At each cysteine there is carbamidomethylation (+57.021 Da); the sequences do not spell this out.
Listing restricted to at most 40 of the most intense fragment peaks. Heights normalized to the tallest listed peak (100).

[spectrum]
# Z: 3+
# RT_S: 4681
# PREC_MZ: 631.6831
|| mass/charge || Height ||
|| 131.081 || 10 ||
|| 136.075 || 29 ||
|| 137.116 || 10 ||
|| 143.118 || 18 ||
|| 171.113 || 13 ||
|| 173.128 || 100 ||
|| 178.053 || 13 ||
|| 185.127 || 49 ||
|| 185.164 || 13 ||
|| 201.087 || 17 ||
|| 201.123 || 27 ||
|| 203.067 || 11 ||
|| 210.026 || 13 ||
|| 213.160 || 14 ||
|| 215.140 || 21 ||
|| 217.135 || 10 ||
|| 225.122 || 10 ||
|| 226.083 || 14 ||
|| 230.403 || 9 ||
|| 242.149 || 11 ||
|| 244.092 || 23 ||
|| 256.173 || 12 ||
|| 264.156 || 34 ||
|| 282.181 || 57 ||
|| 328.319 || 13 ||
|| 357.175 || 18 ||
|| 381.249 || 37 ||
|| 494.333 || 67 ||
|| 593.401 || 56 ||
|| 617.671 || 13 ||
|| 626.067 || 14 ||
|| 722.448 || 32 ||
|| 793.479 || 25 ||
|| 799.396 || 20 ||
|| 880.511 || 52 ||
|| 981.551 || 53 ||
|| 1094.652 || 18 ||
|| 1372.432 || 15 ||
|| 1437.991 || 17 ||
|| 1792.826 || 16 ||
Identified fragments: 173.13 (a2); 185.13 (y1); 185.16 (internal VI-CO); 201.09 (internal AE); 201.12 (b2); 213.16 (internal VI); 215.14 (internal LT); 226.08 (internal NE-H2O); 242.15 (internal LQ); 244.09 (internal NE); 282.18 (y2); 357.18 (internal NEL); 381.25 (y3); 494.33 (y4); 593.40 (y5); 722.45 (y6); 793.48 (y7); 799.40 (b7); 880.51 (y8); 981.55 (y9); 1094.65 (y10)
ID: TVNELQNLTSAEVIVPR[Label:13C(6)15N(4)]
Estimated probability: 99%
Other contenders: none
Modifications: a heavy SILAC label on R17
Molecular formula: C75[13C]6H139N19[15N]4O28
Monoisotopic mass: 1892.0243 Da
Error: +1.7 ppm
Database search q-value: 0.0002
Taxon: Homo sapiens
Residues whose order the peaks leave open: T1-V2, N3-N7

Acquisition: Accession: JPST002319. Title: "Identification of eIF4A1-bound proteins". Sample origin: Homo sapiens. The study identifies proteins bound to the translation initiation factor eIF4A1 in HEK293 cells. Lysates from unlabelled naive cells and heavy-labelled cells expressing SBP-tagged eIF4A1 were subjected to streptavidin pulldown and pooled for a single SILAC LC-MS/MS analysis. Digestion protease: trypsin. Measured on Q Exactive.